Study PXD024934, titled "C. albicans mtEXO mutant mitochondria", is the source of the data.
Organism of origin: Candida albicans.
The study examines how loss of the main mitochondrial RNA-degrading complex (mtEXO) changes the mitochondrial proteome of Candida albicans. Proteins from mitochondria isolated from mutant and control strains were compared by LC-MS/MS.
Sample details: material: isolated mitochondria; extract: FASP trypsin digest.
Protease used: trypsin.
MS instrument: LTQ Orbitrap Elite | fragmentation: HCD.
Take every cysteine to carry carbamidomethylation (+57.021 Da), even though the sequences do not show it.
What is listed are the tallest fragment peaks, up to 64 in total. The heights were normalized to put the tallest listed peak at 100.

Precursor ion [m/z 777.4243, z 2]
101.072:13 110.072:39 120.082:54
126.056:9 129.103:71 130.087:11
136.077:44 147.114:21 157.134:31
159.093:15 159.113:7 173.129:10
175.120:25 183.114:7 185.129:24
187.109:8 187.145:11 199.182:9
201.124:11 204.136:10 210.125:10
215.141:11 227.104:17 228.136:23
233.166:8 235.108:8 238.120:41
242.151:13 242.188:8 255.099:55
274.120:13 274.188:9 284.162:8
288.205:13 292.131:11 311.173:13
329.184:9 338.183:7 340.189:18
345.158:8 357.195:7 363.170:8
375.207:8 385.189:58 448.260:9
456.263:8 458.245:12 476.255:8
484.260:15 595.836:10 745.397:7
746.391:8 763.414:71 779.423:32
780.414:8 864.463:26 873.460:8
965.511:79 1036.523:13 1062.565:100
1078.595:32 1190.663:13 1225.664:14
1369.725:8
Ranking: {"ALGSFITTPGSAIYR": "99%"}
Mods: none
Elemental formula: C71H112N18O21
Calculated mass: 1552.8249 Da
Precursor error: +5.9 ppm
Share of listed intensity explained: 40%
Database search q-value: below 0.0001
Protein: Msb2p (MSB2, A0A1D8PGF8)
Organism: Candida albicans
Order not fixed by the main ion series: A1-L2, P9-I13
Ions assigned: y(1) +R = 175.12, y(2) +Y = 338.18, y(7) = 763.41, y(8) +T = 864.46, y(9) +T = 965.51, y(10) +I = 1078.60, y(11) +F = 1225.66, y(13) +GS = 1369.73, b(2) +AL = 185.13, b(3) +G = 242.15, b(4) +S = 329.18, b(5) +F = 476.26, y(7)-H2O = 745.40, y(7)-NH3 = 746.39, b(4)-H2O = 311.17, b(5)-H2O = 458.25, a(2) = 157.13, a(5) = 448.26, int. GSF-H2O = 274.12, int. GSF = 292.13, imm F = 120.08, imm Y = 136.08